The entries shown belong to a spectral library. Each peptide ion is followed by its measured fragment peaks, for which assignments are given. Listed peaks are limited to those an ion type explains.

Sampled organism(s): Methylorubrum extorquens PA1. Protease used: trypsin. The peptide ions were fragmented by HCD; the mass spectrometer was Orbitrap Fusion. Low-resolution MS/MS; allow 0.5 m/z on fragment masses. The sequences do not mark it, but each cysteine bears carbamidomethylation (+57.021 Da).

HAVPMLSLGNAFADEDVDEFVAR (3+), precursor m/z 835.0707
120.14 (rel. int. 25) (imm. F)
175.17 (rel. int. 22) (y1)
209.15 (rel. int. 24) (b2)
246.16 (rel. int. 62) (y2)
290.08 (rel. int. 39) (b3-H2O)
308.10 (rel. int. 61) (b3)
345.18 (rel. int. 23) (y3)
536.23 (rel. int. 33) (b5)
546.57 (rel. int. 100) (b11 2+)
633.43 (rel. int. 20) (y11 2+)
736.34 (rel. int. 70) (y6 or b7)
884.37 (rel. int. 32) (y16 2+ or b17 2+)
1020.53 (rel. int. 19) (b10)
Est. probability: 0.99

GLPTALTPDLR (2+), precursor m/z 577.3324
143.11 (rel. int. 24) (a2)
157.15 (rel. int. 5) (y1-H2O)
171.15 (rel. int. 22) (b2)
288.11 (rel. int. 100) (y2)
412.36 (rel. int. 6) (a5)
440.31 (rel. int. 16) (b5)
483.28 (rel. int. 19) (y4-NH3)
492.34 (rel. int. 66) (y9 2+)
500.32 (rel. int. 39) (y4)
501.28 (rel. int. 6) (y4 isotope)
553.52 (rel. int. 7) (b6)
601.40 (rel. int. 40) (y5)
696.38 (rel. int. 24) (y6-H2O)
714.55 (rel. int. 61) (y6)
785.54 (rel. int. 61) (y7)
786.53 (rel. int. 12) (y7 isotope)
886.60 (rel. int. 29) (y8)
887.58 (rel. int. 12) (y8 isotope)
983.71 (rel. int. 13) (y9)
Est. probability: 0.99

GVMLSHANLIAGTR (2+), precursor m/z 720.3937
129.12 (rel. int. 60) (a2)
157.10 (rel. int. 22) (b2)
175.09 (rel. int. 46) (y1)
288.05 (rel. int. 39) (b3)
404.23 (rel. int. 20) (y4)
476.81 (rel. int. 29) (y9 2+)
488.31 (rel. int. 21) (b5)
520.43 (rel. int. 42) (y10 2+)
607.31 (rel. int. 21) (b6-H2O)
642.53 (rel. int. 65) (y12 2+)
711.54 (rel. int. 73) (prec-H2O 2+)
744.38 (rel. int. 41) (y7)
815.54 (rel. int. 68) (y8)
816.61 (rel. int. 22) (y8 isotope)
952.59 (rel. int. 49) (y9)
953.55 (rel. int. 24) (y9 isotope)
1039.65 (rel. int. 100) (y10)
1040.62 (rel. int. 38) (y10 isotope)
1152.62 (rel. int. 29) (y11)
Est. probability: 0.99

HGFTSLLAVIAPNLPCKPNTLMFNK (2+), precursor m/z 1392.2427
324.14 (rel. int. 8) (b3-H2O)
539.34 (rel. int. 12) (y4)
625.32 (rel. int. 14) (b6-H2O)
643.35 (rel. int. 10) (b6)
728.42 (rel. int. 11) (a7)
827.47 (rel. int. 100) (b8)
828.31 (rel. int. 14) (b8 isotope)
926.67 (rel. int. 72) (b9)
927.58 (rel. int. 11) (b9 isotope)
964.47 (rel. int. 18) (y8)
1039.65 (rel. int. 55) (b10)
1040.70 (rel. int. 29) (b10 isotope)
1092.78 (rel. int. 24) (y9 or b11-H2O)
1110.65 (rel. int. 53) (b11)
1295.20 (rel. int. 14) (y23 2+)
1324.02 (rel. int. 22) (y24 2+)
1349.74 (rel. int. 43) (y11)
1383.21 (rel. int. 12) (prec-H2O 2+)
1434.99 (rel. int. 16) (b14)
1673.84 (rel. int. 59) (y14)
1674.78 (rel. int. 31) (y14 isotope)
1744.89 (rel. int. 22) (y15)
1746.06 (rel. int. 14) (y15 isotope)
1858.01 (rel. int. 15) (y16)
Est. probability: 0.99